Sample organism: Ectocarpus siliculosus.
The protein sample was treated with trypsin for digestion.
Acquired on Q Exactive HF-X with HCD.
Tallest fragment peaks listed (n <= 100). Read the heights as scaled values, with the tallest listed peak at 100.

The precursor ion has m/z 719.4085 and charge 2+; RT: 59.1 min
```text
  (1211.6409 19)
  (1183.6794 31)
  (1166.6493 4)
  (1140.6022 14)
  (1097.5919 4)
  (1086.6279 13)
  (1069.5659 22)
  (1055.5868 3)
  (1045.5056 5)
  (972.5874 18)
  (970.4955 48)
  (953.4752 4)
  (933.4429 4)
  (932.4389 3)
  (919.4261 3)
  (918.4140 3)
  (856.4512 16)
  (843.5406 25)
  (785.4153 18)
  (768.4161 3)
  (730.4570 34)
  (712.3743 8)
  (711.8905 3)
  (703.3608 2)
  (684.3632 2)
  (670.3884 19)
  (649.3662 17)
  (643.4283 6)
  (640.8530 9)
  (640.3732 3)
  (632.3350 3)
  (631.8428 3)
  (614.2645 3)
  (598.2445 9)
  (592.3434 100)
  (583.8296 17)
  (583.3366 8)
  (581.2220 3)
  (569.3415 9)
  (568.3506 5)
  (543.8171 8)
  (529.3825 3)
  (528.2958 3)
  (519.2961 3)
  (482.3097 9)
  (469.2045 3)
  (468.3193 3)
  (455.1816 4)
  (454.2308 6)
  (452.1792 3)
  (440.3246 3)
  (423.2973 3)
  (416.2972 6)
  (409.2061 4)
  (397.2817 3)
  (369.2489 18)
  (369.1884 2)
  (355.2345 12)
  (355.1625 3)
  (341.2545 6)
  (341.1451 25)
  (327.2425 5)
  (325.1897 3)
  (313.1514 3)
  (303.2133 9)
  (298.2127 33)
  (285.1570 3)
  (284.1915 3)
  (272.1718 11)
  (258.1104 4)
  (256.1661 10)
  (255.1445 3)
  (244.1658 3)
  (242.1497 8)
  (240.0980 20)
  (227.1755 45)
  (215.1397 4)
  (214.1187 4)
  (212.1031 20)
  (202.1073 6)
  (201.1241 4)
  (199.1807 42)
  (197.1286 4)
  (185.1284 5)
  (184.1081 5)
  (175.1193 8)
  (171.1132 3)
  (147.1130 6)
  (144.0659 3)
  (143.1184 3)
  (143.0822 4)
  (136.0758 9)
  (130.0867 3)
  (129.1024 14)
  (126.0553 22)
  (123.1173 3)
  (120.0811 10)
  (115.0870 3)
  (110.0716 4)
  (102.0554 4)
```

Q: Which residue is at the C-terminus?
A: It is arginine (R).

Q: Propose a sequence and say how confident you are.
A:
* LLAAVNADTSPLPR: 99%

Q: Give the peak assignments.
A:
y1+ 175.1193
y2+ 272.1718
y4+ 482.3097
y5+ 569.3415
y6+ 670.3884
y7+ 785.4153
y8+ 856.4512
y9+ 970.4955
y10+ 1069.5659
y11+ 1140.6022
y12+ 1211.6409
b2+ 227.1755
b3+ 298.2127
b4+ 369.2489
b5+ 468.3193
b12+ 1166.6493
y2-NH3+ 255.1445
y9-NH3+ 953.4752
a2+ 199.1807
a4+ 341.2545
a5+ 440.3246
int(AAV) 242.1497
int(LAA) 256.1661
int(AVN) 285.1570
int(LAAV) 355.2345

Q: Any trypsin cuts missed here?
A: There are none.

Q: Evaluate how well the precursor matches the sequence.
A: Computed m/z 719.4066, giving +2.6 ppm error.